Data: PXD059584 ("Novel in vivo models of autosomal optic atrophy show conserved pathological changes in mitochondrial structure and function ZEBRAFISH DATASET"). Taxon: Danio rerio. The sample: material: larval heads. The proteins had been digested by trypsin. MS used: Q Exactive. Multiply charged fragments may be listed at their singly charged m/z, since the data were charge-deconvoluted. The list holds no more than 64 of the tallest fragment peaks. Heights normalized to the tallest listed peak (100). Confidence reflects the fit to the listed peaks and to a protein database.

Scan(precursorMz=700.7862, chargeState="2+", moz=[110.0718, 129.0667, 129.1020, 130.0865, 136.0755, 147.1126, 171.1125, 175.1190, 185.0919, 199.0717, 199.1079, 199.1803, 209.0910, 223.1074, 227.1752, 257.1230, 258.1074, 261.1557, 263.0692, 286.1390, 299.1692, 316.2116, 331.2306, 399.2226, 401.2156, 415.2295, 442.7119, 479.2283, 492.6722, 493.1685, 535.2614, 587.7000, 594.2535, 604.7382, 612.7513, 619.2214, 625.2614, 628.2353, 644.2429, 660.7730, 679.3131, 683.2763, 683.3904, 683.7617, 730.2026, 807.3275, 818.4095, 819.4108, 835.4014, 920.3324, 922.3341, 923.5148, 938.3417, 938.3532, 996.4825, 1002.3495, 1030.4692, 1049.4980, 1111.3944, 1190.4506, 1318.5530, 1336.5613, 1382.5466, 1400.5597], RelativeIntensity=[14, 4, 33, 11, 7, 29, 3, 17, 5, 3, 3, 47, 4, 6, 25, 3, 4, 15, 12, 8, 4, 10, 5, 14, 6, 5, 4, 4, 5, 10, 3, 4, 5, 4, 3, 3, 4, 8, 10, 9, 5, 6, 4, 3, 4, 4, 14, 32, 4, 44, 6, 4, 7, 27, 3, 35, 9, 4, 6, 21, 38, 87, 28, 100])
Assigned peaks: {"129.1020": "y1-H2O", "130.0865": "y1-NH3", "147.1126": "y1", "199.1803": "a2", "227.1752": "b2", "261.1557": "y2", "286.1390": "int. LGD", "399.2226": "b4", "415.2295": "y4-CH4SO", "479.2283": "y4", "492.6722": "y9-H2O++", "493.1685": "y9-NH3++", "587.7000": "y11++", "594.2535": "y5", "644.2429": "y12++", "730.2026": "y6-NH3", "938.3532": "y9-CH4SO", "1002.3495": "y9", "1400.5597": "prec"}
Likeliest peptide: ILGDPSADDM[Oxidation]ANK, carrying a calcium ion in place of two protons (+37.947 Da) at an undetermined site
Conf.: highly likely
Source protein: Fast skeletal muscle myosin light polypeptide 3 (mylz3, Q9I8U7) | Residues: 52-64 | Species: Danio rerio